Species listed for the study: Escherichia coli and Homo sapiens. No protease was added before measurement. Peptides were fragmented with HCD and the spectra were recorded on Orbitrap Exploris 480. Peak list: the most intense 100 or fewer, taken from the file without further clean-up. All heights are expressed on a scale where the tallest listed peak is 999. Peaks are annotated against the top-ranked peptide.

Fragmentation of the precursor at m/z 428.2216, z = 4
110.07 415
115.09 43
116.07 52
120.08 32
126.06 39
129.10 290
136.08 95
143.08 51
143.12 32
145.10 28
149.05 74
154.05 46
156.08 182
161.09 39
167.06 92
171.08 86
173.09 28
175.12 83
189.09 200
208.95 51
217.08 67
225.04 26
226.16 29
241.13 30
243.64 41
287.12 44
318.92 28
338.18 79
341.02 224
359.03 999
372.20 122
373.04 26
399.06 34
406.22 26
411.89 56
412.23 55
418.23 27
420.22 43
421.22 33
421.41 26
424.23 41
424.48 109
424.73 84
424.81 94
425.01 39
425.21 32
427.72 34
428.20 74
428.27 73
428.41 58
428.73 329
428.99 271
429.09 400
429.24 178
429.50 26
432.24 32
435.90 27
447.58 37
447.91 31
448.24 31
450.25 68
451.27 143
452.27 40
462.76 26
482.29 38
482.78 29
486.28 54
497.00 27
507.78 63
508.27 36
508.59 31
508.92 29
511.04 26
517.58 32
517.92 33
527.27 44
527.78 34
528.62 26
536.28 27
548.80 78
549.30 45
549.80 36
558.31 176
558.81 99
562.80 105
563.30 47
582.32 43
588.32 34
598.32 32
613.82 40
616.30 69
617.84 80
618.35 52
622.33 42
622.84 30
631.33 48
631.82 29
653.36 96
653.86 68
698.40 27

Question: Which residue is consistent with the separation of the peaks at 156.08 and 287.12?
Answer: Taking the difference yields 131.04, in agreement with methionine (M), residue mass 131.04.

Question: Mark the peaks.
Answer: 156.08 -> y1+ +H, 287.12 -> y2+ +M, 698.40 -> y6+, 482.29 -> y8++ +HK, 582.32 -> y10++ +AE, 617.84 -> y11++ +A, 653.36 -> y12++ +A, 435.90 -> y12+++, 217.08 -> b2+ +SE, 189.09 -> a2+, 110.07 -> imm. H, 653.86 -> y12++ 13C

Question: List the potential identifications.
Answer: SESTAAAEHKGKIIMH, probability 0.99

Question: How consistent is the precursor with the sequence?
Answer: With a calculated m/z of 428.2214, the error comes to +0.4 ppm.

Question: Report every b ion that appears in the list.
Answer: b2.